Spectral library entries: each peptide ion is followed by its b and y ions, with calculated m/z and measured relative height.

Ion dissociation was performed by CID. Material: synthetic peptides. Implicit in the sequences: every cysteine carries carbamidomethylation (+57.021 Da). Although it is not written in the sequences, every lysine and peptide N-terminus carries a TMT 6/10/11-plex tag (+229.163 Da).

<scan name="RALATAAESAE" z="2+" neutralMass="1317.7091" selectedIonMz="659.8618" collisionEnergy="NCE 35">
<mz>219.098 306.130 371.742 386.271 407.261 435.172 442.779 457.308 506.209 507.301 550.817 570.393 577.246 586.335 641.430 742.477 813.514 884.552 1013.594 1100.626 1171.663</mz>
<abundance>5 3 9 5 22 2 21 3 2 75 93 9 100 96 12 7 16 23 29 8 4</abundance>
<assignment>"y2" "y3" "b5++" "b1" "b6++" "y4" "b7++" "b2" "y5" "b8++" "b9++" "b3" "y6" "b10++" "b4" "b5" "b6" "b7" "b8" "b9" "b10"</assignment>
</scan>

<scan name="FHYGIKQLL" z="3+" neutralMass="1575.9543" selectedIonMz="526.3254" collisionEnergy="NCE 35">
<mz>339.184 367.695 377.239 424.237 514.298 602.866 666.895 677.361 723.437 730.502 734.382 900.608</mz>
<abundance>14 33 10 24 67 100 38 10 5 24 10 10</abundance>
<assignment>"b3++" "b4++" "b1" "b5++" "b2" "b6++" "b7++" "b3" "b8++" "y4" "b4" "y6"</assignment>
</scan>

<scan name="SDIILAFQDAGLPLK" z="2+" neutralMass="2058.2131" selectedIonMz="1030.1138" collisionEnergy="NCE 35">
<mz>317.202 376.276 432.229 489.360 545.313 586.413 644.877 658.397 699.497 701.419 756.518 757.961 771.481 814.503 827.555 842.518 942.582 989.587 1070.641 1117.646 1217.709 1232.672 1288.746 1303.710 1360.731 1401.830 1473.815 1514.914 1627.998 1683.952</mz>
<abundance>2 22 42 5 30 100 2 41 10 1 17 4 42 3 66 44 17 23 12 17 34 55 30 14 22 27 52 11 10 6</abundance>
<assignment>"b1" "y1" "b2" "y2" "b3" "y3" "y10++" "b4" "y4" "y11++" "y5" "y12++" "b5" "y13++" "y6" "b6" "y7" "b7" "y8" "b8" "y9" "b9" "y10" "b10" "b11" "y11" "b12" "y12" "y13" "b14"</assignment>
</scan>

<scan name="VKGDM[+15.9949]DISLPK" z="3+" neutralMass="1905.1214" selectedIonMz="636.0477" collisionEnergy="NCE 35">
<mz>376.276 429.776 473.328 560.807 586.413 617.349 660.865 673.445 717.407 786.529 789.452 1048.591</mz>
<abundance>5 100 79 37 11 16 26 26 32 32 5 11</abundance>
<assignment>"y1" "b4++" "y2" "b6++" "y3" "b7++" "b8++" "y4" "b9++" "y5" "y10++" "y7"</assignment>
</scan>

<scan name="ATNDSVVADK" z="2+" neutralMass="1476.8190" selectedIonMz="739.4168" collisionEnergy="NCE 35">
<mz>301.207 376.276 380.742 402.255 481.771 491.303 516.298 562.340 589.317 631.325 661.408 718.357 760.477 817.425 847.509 916.494 962.536 987.531 1076.578 1102.558 1177.626</mz>
<abundance>7 64 3 5 4 9 8 13 2 49 27 100 5 11 38 13 5 7 5 49 6</abundance>
<assignment>"b1" "y1" "y5++" "b2" "y7++" "y2" "b3" "y3" "y9++" "b4" "y4" "b5" "y5" "b6" "y6" "b7" "y7" "b8" "y8" "b9" "y9"</assignment>
</scan>

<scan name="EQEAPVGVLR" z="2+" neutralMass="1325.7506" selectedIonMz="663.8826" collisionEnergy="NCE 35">
<mz>272.184 288.203 359.213 387.271 420.751 444.293 484.780 487.271 543.361 616.314 640.414 687.351 711.451 784.404 840.494 883.472 940.494 968.552 1039.562 1152.646</mz>
<abundance>1 3 30 2 1 7 1 27 2 100 46 84 88 6 24 28 41 50 54 38</abundance>
<assignment>"y5++" "y2" "b1" "y3" "y8++" "y4" "y9++" "b2" "y5" "b3" "y6" "b4" "y7" "b5" "y8" "b6" "b7" "y9" "b8" "b9"</assignment>
</scan>

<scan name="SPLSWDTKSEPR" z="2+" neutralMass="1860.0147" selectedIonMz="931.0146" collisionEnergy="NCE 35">
<mz>272.172 317.202 401.214 473.780 488.246 527.339 614.371 667.849 687.395 730.911 772.917 795.432 800.450 843.959 845.504 915.477 946.552 1016.525 1061.579 1247.658 1334.690 1373.783 1447.774 1460.815 1544.827 1589.858 1686.910</mz>
<abundance>19 14 1 3 3 9 10 4 4 2 44 17 5 14 8 83 100 2 13 11 13 6 3 5 55 79 6</abundance>
<assignment>"y2" "b1" "y3" "y6++" "y4" "b3" "b4" "y9++" "b8++" "b9++" "y11++" "b10++" "b5" "b11++" "y5" "b6" "y6" "b7" "y7" "y8" "y9" "b8" "y10" "b9" "y11" "b10" "b11"</assignment>
</scan>

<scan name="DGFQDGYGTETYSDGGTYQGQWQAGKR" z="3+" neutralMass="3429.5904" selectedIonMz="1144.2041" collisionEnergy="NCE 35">
<mz>345.197 402.219 487.790 549.287 580.330 589.398 644.360 660.435 677.346 725.891 776.415 788.494 792.373 804.926 833.437 849.394 890.950 934.466 974.573 1012.457 1015.998 1066.522 1069.479 1102.632 1159.653 1170.526 1181.567 1210.077 1287.712 1291.609 1299.569 1320.120 1377.633 1400.617 1441.663 1450.775 1515.197 1543.708 1563.680 1608.844 1628.747 1650.712 1665.866 1765.739 1780.893 1822.760 1867.925</mz>
<abundance>2 1 1 2 2 2 2 3 3 3 1 2 39 2 100 3 4 4 6 7 4 10 3 6 5 2 2 7 3 3 6 41 6 4 3 2 2 19 4 2 10 3 9 30 2 1 1</abundance>
<assignment>"b1" "b2" "y6++" "b3" "y8++" "y3" "y9++" "y4" "b4" "y10++" "y11++" "y5" "b5" "y12++" "y13++" "b6" "y14++" "y15++" "y6" "b7" "y16++" "y17++" "b8" "y7" "y8" "b9" "y19++" "y20++" "y9" "y21++" "b10" "y22++" "y23++" "b11" "y24++" "y10" "y25++" "y26++" "b12" "y12" "b26++" "b13" "y13" "b14" "y14" "b15" "y15"</assignment>
</scan>

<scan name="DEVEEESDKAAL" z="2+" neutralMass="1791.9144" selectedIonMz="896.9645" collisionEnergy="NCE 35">
<mz>345.197 474.240 573.308 631.434 660.348 702.351 724.870 746.461 760.380 795.899 831.393 833.493 960.436 962.536 1047.468 1091.578 1162.495 1220.621 1319.689 1448.732</mz>
<abundance>14 25 15 69 5 25 2 14 57 81 100 35 23 15 6 17 74 19 14 11</abundance>
<assignment>"b1" "b2" "b3" "y4" "y10++" "b4" "y11++" "y5" "b9++" "b10++" "b5" "y6" "b6" "y7" "b7" "y8" "b8" "y9" "y10" "y11"</assignment>
</scan>

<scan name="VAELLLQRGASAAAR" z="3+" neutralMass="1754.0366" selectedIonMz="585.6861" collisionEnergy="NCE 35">
<mz>175.119 246.156 317.193 329.239 380.215 388.230 400.276 444.244 475.262 500.786 529.318 546.299 557.328 576.869 603.321 605.379 613.870 640.898 642.402 678.391 684.414 713.910 719.933 755.486 790.970 868.570 996.629</mz>
<abundance>5 2 1 11 2 3 4 4 6 3 27 5 4 20 33 6 37 5 23 4 10 43 23 100 39 11 2</abundance>
<assignment>"y1" "y2" "y3" "b1" "y8++" "y4" "b2" "y9++" "y5" "y10++" "b3" "y6" "y11++" "b8++" "y7" "b9++" "y12++" "b10++" "b4" "y13++" "b11++" "y14++" "b12++" "b5" "b14++" "b6" "b7"</assignment>
</scan>

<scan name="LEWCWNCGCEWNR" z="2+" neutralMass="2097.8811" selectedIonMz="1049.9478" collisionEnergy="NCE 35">
<mz>343.254 472.297 475.241 604.284 658.376 764.314 818.407 821.336 878.824 981.367 1004.486 1095.409 1118.529 1278.560 1281.489 1335.581 1441.519 1495.612 1624.654 1627.599 1756.641 1810.734 1924.777</mz>
<abundance>27 100 32 11 46 9 65 40 1 40 75 58 56 26 71 15 72 18 47 88 53 9 26</abundance>
<assignment>"b1" "b2" "y3" "y4" "b3" "y5" "b4" "y6" "y12++" "y7" "b5" "y8" "b6" "b7" "y9" "b8" "y10" "b9" "b10" "y11" "y12" "b11" "b12"</assignment>
</scan>

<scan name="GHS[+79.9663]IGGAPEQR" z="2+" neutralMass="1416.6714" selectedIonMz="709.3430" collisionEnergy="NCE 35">
<mz>287.192 303.178 357.680 414.222 424.251 432.220 445.210 493.737 497.721 529.273 558.258 566.251 591.249 600.310 622.287 657.331 714.353 761.354 818.376 827.437 889.413 994.435 1115.508 1131.494 1243.567</mz>
<abundance>10 69 1 2 25 3 3 92 4 100 5 5 7 23 9 22 27 11 15 93 79 12 42 2 13</abundance>
<assignment>"b1" "y2" "y7++" "y8++" "b2" "y3" "b7++" "b8++" "y9++" "y4" "b9++" "y10++" "b3" "y5" "b10++" "y6" "y7" "b5" "b6" "y8" "b7" "y9" "b9" "y10" "b10"</assignment>
</scan>

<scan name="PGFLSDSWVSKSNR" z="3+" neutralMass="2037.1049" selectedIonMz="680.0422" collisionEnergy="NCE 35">
<mz>367.230 376.194 384.244 410.746 460.280 531.313 553.319 596.835 644.397 654.349 697.865 731.429 733.452 754.407 820.484 827.941 831.966 846.456 856.452 875.482 919.552 932.504 933.488 1119.567 1192.664 1218.636</mz>
<abundance>1 10 4 3 3 7 3 100 11 7 3 5 2 5 7 2 8 43 5 2 4 29 21 3 3 1</abundance>
<assignment>"y4++" "y3" "b2" "y5++" "y6++" "b3" "y7++" "y8++" "b4" "y9++" "y10++" "b5" "y4" "y11++" "y5" "y12++" "b11++" "b6" "y13++" "b12++" "y6" "b13++" "b7" "b8" "y8" "b9"</assignment>
</scan>

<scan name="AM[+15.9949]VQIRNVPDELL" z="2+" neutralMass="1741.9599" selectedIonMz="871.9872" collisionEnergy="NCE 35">
<mz>472.781 547.311 579.337 586.308 685.377 749.898 806.440 1157.666</mz>
<abundance>15 8 8 23 100 46 38 15</abundance>
<assignment>"b6++" "b3" "b8++" "y5" "y6" "b11++" "b12++" "b8"</assignment>
</scan>